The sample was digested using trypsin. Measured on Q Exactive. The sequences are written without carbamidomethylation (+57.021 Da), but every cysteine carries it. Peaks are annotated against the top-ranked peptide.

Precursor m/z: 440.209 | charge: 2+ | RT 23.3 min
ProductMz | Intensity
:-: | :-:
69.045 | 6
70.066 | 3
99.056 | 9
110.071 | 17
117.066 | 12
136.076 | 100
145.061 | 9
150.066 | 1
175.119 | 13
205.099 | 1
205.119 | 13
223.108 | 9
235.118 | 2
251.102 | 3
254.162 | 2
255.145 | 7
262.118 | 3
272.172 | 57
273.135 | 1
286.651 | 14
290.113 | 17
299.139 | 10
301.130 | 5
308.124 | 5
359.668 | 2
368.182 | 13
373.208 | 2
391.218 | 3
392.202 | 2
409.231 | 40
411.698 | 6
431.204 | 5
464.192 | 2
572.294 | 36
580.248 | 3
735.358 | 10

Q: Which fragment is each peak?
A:
mz,ion
175.12,y1 +R
272.17,y2 +P
409.23,y3 +H
572.29,y4 +Y
286.65,y4++
735.36,y5 +Y
368.18,y5++
411.70,y6++ +S
145.06,b2 +GS
308.12,b3 +Y
254.16,y2-H2O
255.15,y2-NH3
391.22,y3-H2O
392.20,y3-NH3
359.67,y5-NH3++
290.11,b3-H2O
117.07,a2
431.20,precursor-H2O++
223.11,SY-CO internal
235.12,HP internal
251.10,SY internal
273.14,YH-CO internal
301.13,YH internal
464.19,YYH internal
70.07,imm. P
110.07,imm. H
136.08,imm. Y

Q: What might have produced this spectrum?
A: GSYYHPR
Est. probability: 0.99

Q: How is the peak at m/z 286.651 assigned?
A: You are looking at y4++ at m/z 286.651, which corresponds to the last 4 residues (YHPR), charge 2+.

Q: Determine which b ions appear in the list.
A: b2 and b3.